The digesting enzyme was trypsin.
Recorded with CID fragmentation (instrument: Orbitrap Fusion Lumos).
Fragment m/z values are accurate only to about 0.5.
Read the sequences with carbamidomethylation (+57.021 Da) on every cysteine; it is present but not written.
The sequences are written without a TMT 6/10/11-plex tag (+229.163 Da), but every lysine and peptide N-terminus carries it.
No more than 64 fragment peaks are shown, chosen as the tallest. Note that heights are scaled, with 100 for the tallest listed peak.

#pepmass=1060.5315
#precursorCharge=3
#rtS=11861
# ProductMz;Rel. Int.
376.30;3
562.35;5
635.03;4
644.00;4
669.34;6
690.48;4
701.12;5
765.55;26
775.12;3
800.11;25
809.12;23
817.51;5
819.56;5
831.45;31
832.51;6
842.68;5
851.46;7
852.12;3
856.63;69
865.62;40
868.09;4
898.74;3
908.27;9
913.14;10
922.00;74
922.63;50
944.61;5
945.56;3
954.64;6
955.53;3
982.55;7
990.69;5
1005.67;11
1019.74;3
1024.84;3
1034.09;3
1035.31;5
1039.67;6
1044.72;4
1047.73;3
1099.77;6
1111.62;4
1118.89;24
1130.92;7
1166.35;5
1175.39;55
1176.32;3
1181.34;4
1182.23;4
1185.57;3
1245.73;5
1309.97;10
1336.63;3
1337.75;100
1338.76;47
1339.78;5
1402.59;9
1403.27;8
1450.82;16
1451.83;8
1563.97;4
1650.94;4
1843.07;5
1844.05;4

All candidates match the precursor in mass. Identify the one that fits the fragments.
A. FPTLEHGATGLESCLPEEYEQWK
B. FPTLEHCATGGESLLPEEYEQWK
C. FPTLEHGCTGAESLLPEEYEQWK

Answer B: FPTLEHCATGGESLLPEEYEQWK. Matching the b and y ions to the spectrum gives 21 for A, 28 for B and 26 for C.

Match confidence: 99%
Peak assignments:
ion	m/z
y8	1337.75
b15++	922.00
b14-H2O++	856.63
y8 iso1	1338.76
b14++	865.62
y19+++	831.45
b12++	765.55
b13-H2O++	800.11
b13++	809.12
y9	1450.82
b21++	1309.97
b15-H2O++	913.14
y22++ or b22++	1402.59
y9 iso1	1451.83
y5	982.55
b6	954.64
b18++	1099.77
y2	562.35
b20++	1245.73
y4	819.56
b15	1843.07
b5	817.51
b11++	701.12
b17++	1035.31
b9++	644.00
y6	1111.62
b15 iso1	1844.05
y11	1650.94
y3	690.48
b19++	1181.34
y10	1563.97
b6 iso1	955.53
y1	376.30
b8	1185.57